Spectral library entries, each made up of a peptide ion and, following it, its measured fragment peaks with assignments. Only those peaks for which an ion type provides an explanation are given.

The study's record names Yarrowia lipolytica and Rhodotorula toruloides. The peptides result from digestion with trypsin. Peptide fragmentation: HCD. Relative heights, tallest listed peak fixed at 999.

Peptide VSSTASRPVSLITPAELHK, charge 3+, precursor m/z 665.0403
110.071 69 immonium H
159.112 142 a2
169.097 77 b2-H2O
187.107 171 b2
256.129 46 b3-H2O
266.161 37 y2-H2O
284.171 92 y2
347.698 176 y6++
397.254 40 y3
398.222 118 y7++
515.250 103 b6-H2O
534.298 69 b11-H2O++
543.301 73 b11++
597.331 34 y5
599.843 33 b12++
650.367 88 b13++
659.035 34 precursor-H2O+++
689.363 38 b7
694.389 593 y6
730.939 39 y13++
774.449 168 y14++
786.405 38 b8
795.436 414 y7
809.968 277 y15++
860.492 252 y16++
895.004 91 y17-H2O++
904.008 999 y17++
908.519 102 y8
938.519 103 y18-H2O++
947.524 813 y18++
954.494 40 b10-H2O
972.508 105 b10
1085.596 278 b11
1108.638 39 y10
1198.681 102 b12
1299.725 64 b13
Estimated probability: 99%

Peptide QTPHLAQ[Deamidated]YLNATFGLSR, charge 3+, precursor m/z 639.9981
120.080 140 immonium F
136.075 330 immonium Y
158.092 65 y1-NH3
175.118 68 y1
228.134 84 LN internal
230.113 83 b2
262.150 67 y2
290.166 77 y5++
375.236 57 y3
380.193 138 b7-H2O++
389.198 92 b7++
424.225 62 y8-H2O++
432.257 598 y4
461.725 233 b8-H2O++
470.730 224 b8++
527.269 72 b9++
548.285 57 PHLAQ[Deamidated] internal
575.288 217 b10-H2O++
579.326 999 y5
584.294 176 b10++
610.808 118 b11-H2O++
611.301 125 b11-NH3++
619.814 128 b11++
661.333 85 b12-H2O++
680.373 904 y6
733.399 63 y7-H2O
751.410 538 y7
759.381 98 b7-H2O
760.365 267 b7-NH3
777.389 277 b7
844.940 78 y15++
847.442 114 y8-H2O
848.427 139 y8-NH3
865.453 957 y8
922.441 129 b8-H2O
923.428 319 b8-NH3
940.453 588 b8
978.532 97 y9
1035.525 60 b9-H2O
1036.515 111 b9-NH3
1053.535 282 b9
1150.552 82 b10-NH3
Estimated probability: 95%